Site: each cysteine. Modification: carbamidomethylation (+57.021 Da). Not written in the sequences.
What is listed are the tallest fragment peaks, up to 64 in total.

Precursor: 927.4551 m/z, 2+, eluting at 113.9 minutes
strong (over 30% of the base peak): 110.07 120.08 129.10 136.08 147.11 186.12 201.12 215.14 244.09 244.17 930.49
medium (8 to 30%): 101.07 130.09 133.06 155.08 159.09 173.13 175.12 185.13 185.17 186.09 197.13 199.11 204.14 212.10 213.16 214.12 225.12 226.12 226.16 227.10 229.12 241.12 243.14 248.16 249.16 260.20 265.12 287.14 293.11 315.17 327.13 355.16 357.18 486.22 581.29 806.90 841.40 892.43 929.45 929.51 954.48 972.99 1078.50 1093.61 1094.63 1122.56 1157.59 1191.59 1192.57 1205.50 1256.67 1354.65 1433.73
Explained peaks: 136.08 = imm. Y, 129.10 = y1-H2O, 147.11 = y1, 186.12 = a2, 1078.50 = y9, 101.07 = imm. Q, 1191.59 = y10, 214.12 = b2, 130.09 = y1-NH3, 892.43 = y8, 355.16 = b4-NH3, 159.09 = imm. W, 260.20 = y2, 1354.65 = y11, 287.14 = internal-TGQ, 315.17 = b3
Putative peptide: NVTGQYLWLDDSSDLK
How sure: high
Modifications: none
Chemical formula: C82H124N20O29
Calculated monoisotopic mass: 1852.8843 Da
Precursor error: +6.1 ppm
Protein's organism: Candida albicans
Precursor neutral mass: 1852.896 Da

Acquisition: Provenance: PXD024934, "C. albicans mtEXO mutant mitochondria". The sample derives from Candida albicans. Conditions of this sample: material: isolated mitochondria; extract: FASP trypsin digest. Digestion of the proteins employed trypsin. Mass spectrometer: LTQ Orbitrap Elite. Fragmentation method: HCD.